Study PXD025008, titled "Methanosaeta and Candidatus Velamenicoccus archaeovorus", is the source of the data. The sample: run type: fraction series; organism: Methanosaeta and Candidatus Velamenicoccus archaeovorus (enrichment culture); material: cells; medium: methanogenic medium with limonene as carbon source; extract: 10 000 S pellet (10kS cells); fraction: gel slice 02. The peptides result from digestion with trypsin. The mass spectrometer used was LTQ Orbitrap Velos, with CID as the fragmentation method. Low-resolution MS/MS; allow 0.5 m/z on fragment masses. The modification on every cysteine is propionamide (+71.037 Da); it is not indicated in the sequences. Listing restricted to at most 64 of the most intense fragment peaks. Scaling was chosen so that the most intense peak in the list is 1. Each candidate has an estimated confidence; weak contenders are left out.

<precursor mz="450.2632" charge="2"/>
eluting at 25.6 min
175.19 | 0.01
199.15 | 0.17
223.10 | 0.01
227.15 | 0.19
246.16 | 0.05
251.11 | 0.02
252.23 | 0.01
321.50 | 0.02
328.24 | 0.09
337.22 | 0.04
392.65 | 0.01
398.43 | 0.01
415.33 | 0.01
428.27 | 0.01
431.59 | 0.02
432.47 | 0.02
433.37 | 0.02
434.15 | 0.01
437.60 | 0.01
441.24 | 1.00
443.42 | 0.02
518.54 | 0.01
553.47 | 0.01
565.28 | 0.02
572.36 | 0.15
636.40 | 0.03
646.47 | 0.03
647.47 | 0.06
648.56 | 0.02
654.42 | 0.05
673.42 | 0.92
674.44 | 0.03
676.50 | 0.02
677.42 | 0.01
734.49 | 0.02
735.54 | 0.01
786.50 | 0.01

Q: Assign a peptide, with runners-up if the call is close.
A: LITPNDVK (very strong)

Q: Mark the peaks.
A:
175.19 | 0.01 [unassigned]
199.15 | 0.17 [a2]
223.10 | 0.01 [unassigned]
227.15 | 0.19 [b2]
246.16 | 0.05 [y2]
251.11 | 0.02 [unassigned]
252.23 | 0.01 [unassigned]
321.50 | 0.02 [unassigned]
328.24 | 0.09 [b3]
337.22 | 0.04 [y6++]
392.65 | 0.01 [unassigned]
398.43 | 0.01 [unassigned]
415.33 | 0.01 [unassigned]
428.27 | 0.01 [unassigned]
431.59 | 0.02 [unassigned]
432.47 | 0.02 [unassigned]
433.37 | 0.02 [unassigned]
434.15 | 0.01 [unassigned]
437.60 | 0.01 [unassigned]
441.24 | 1.00 [precursor-H2O++]
443.42 | 0.02 [unassigned]
518.54 | 0.01 [unassigned]
553.47 | 0.01 [unassigned]
565.28 | 0.02 [unassigned]
572.36 | 0.15 [y5]
636.40 | 0.03 [b6-H2O]
646.47 | 0.03 [unassigned]
647.47 | 0.06 [unassigned]
648.56 | 0.02 [unassigned]
654.42 | 0.05 [b6]
673.42 | 0.92 [y6]
674.44 | 0.03 [y6 iso1]
676.50 | 0.02 [unassigned]
677.42 | 0.01 [unassigned]
734.49 | 0.02 [unassigned]
735.54 | 0.01 [unassigned]
786.50 | 0.01 [unassigned]

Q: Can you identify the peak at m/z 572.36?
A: Assignment for m/z 572.36: y5, i.e. the last 5 residues (PNDVK), charge 1+.

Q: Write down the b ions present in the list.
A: b2, b3 and b6.